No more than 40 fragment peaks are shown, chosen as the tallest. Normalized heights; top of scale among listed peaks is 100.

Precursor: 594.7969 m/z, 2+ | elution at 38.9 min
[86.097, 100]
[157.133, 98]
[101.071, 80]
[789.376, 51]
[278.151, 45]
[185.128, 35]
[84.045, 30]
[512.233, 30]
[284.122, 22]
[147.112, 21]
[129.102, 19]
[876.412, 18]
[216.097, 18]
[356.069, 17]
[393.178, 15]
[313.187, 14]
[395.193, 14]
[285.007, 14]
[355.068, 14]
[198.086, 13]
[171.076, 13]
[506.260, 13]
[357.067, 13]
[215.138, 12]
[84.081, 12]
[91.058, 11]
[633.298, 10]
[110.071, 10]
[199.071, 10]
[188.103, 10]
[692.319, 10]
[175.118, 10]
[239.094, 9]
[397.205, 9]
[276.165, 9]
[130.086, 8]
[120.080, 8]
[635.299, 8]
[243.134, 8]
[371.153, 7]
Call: ALQSPGEIDMK, almost certain, 99%
Formula: C50H85N13O18S
Monoisotopic mass: 1187.5856 Da
Error: -5.4 ppm
Share of listed intensity explained: 83%
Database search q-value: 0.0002
Source protein: DNA topoisomerase 1 (topA, A0A0K2G8P4)
Species: Nitrospira moscoviensis
Ions assigned:
[86.097, 100] L/I immonium
[157.133, 98] a2
[101.071, 80] Q immonium
[789.376, 51] y7
[278.151, 45] y2
[185.128, 35] b2
[84.045, 30] E-H2O immonium
[512.233, 30] PGEID internal
[284.122, 22] PGE internal
[147.112, 21] y1
[129.102, 19] y1-H2O
[876.412, 18] y8
[216.097, 18] QS internal
[356.069, 17] ?
[393.178, 15] y3
[313.187, 14] b3
[395.193, 14] y7²⁺
[285.007, 14] ?
[355.068, 14] ?
[198.086, 13] QS-H2O internal
[171.076, 13] ?
[506.260, 13] y4
[357.067, 13] ?
[215.138, 12] EI-CO internal
[84.081, 12] K-NH3 immonium
[91.058, 11] ?
[633.298, 10] ?
[110.071, 10] ?
[199.071, 10] ?
[188.103, 10] QS-CO internal
[692.319, 10] y6
[175.118, 10] ?
[239.094, 9] ?
[397.205, 9] PGEI internal
[276.165, 9] ?
[130.086, 8] y1-NH3
[120.080, 8] ?
[635.299, 8] y5
[243.134, 8] EI internal
[371.153, 7] SPGE internal

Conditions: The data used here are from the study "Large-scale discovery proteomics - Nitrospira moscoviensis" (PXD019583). The analysed material came from Nitrospira moscoviensis. The enzyme used for digestion was trypsin. The instrument used was Q Exactive.